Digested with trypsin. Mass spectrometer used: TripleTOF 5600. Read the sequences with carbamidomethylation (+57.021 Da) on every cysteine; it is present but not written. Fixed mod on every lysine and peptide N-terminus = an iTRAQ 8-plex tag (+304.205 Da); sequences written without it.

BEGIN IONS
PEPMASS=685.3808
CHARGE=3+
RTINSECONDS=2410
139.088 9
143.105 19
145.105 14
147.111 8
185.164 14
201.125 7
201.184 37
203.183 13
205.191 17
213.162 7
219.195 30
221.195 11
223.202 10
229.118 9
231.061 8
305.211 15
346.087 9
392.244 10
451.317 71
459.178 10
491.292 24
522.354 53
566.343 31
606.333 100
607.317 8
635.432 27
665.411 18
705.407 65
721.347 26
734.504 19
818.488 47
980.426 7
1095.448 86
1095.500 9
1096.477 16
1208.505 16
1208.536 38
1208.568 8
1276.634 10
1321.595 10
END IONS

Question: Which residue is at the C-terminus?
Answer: K, that is, lysine.

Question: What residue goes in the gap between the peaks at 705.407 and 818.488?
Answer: gap=113.081; residue=leucine or isoleucine (L/I); residue mass=113.084

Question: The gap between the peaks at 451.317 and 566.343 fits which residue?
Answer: Peak-to-peak difference 115.026; matches aspartate (D), residue mass 115.027.

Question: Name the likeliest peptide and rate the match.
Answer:
1. SVDVILDDDLVDK | 0.90

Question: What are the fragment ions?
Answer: 451.317 (y1), 566.343 (y2), 665.411 (y3), 392.244 (b1), 606.333 (b3), 705.407 (b4), 818.488 (b5), 346.087 (int(DDD)), 305.211 (cleaved tag)

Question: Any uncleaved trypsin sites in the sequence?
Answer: There are none.

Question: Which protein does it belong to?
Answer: DNA replication licensing factor MCM3 (MCM3, A0ABI7Y9J9), residues 216 to 228.

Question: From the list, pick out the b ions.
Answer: b1, b3, b4 and b5.